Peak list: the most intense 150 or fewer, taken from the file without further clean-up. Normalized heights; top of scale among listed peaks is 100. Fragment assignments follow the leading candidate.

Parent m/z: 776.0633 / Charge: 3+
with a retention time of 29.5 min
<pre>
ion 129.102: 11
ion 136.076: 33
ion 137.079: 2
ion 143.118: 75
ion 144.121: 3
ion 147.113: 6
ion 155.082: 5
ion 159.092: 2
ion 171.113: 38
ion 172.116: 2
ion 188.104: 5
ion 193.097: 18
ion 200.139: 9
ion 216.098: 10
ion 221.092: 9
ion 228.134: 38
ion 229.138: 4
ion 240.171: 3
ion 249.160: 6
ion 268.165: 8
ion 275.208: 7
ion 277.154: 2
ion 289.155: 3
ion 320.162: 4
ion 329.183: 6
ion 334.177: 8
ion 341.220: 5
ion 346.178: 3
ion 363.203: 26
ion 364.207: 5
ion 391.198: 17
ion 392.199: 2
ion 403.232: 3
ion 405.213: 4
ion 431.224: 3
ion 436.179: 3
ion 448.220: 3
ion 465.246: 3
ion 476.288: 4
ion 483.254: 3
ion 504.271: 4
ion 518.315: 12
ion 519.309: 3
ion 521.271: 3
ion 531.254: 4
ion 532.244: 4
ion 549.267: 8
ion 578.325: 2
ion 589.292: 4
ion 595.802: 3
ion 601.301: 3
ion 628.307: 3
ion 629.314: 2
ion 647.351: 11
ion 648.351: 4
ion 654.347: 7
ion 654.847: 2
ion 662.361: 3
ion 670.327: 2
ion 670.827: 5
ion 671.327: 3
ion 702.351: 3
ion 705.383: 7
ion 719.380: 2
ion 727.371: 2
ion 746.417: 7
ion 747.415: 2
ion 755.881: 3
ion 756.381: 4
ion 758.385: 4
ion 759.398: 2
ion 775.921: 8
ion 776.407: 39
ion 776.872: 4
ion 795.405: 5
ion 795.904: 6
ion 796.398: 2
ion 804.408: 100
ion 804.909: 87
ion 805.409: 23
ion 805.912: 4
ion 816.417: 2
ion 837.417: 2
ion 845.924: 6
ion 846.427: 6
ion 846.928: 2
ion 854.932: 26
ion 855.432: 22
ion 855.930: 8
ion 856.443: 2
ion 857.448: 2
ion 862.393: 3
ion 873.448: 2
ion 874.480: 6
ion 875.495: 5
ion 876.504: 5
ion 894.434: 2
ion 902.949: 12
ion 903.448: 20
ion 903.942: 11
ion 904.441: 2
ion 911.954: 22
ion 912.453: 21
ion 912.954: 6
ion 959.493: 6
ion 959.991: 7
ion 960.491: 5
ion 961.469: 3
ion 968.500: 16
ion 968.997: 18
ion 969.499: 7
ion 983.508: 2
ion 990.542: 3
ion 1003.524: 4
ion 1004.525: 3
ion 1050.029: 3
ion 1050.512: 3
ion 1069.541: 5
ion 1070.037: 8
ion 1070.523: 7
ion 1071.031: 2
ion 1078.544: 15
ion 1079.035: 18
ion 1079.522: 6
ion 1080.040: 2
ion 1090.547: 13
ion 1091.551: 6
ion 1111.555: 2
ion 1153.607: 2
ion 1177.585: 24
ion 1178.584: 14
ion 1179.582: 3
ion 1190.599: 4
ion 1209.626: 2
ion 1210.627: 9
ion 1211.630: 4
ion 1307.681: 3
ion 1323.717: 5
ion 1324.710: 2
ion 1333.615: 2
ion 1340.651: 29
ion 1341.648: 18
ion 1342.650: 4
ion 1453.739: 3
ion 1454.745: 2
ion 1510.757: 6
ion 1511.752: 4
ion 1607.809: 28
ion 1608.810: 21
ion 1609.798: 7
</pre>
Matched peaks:
147.113: y1 +K
275.208: y2 +K
518.315: y4 +GW
647.351: y5 +E
746.417: y6 +V
874.480: y7 +Q
1003.524: y8 +E
1090.547: y9 +S
1177.585: y10 +S
589.292: y10++
1340.651: y11 +Y
670.827: y11++
1453.739: y12 +I
727.371: y12++
1510.757: y13 +G
755.881: y13++
1607.809: y14 +P
804.408: y14++
854.932: y15++ +T
911.954: y16++ +N
968.500: y17++ +I
1050.029: y18++ +Y
1078.544: y19++ +G
171.113: b2 +AV
228.134: b3 +G
391.198: b4 +Y
719.380: b7 +INT
873.448: b9 +PG
129.102: y1-H2O
857.448: y7-NH3
795.405: y14-H2O++
845.924: y15-H2O++
902.949: y16-H2O++
903.448: y16-NH3++
959.493: y17-H2O++
1069.541: y19-H2O++
601.301: b6-NH3
702.351: b7-NH3
143.118: a2
200.139: a3
363.203: a4
155.082: internal PG
188.104: internal NT-CO
193.097: internal GY-CO
216.098: internal NT
221.092: internal GY
249.160: internal YI-CO
268.165: internal PGI
277.154: internal YI
320.162: internal VGY
329.183: internal INT
334.177: internal GYI
448.220: internal GYIN
136.076: Imm-Y
159.092: Imm-W
137.079: Imm-Y iso1
144.121: a2 iso1
172.116: b2 iso1
229.138: b3 iso1
364.207: a4 iso1
392.199: b4 iso1
648.351: y5 iso1
671.327: y11++ iso1
747.415: y6 iso1
756.381: y13++ iso1
795.904: y14-H2O++ iso1
804.909: y14++ iso1
805.409: y14++ iso2
805.912: y14++ iso3
846.427: y15-H2O++ iso1
846.928: y15-H2O++ iso2
855.432: y15++ iso1
855.930: y15++ iso2
903.942: y16-NH3++ iso1
904.441: y16-NH3++ iso2
912.453: y16++ iso1
912.954: y16++ iso2
959.991: y17-H2O++ iso1
960.491: y17-H2O++ iso2
968.997: y17++ iso1
969.499: y17++ iso2
1004.525: y8 iso1
1070.037: y19-H2O++ iso1
1091.551: y9 iso1
1178.584: y10 iso1
1179.582: y10 iso2
1341.648: y11 iso1
1342.650: y11 iso2
1454.745: y12 iso1
1511.752: y13 iso1
1608.810: y14 iso1
Peptide candidates:
1) AVGYINTPGIYSSEQVEGWKK [near certain]
Modifications: none; Error: +1.7 ppm; Explained intensity: 80%; Cleavages seen: 18 of 20; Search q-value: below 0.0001; Protein's organism: Cellulophaga lytica; Precursor neutral mass: 2325.168 Da

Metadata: The study's record names Cellulophaga lytica and Pseudosulfitobacter pseudonitzschiae. The sample: material: cells from agar colonies; medium: RMAR agar (1.2% agar). Digestion was done with trypsin. Instrument: Orbitrap Exploris 480; fragmentation: HCD.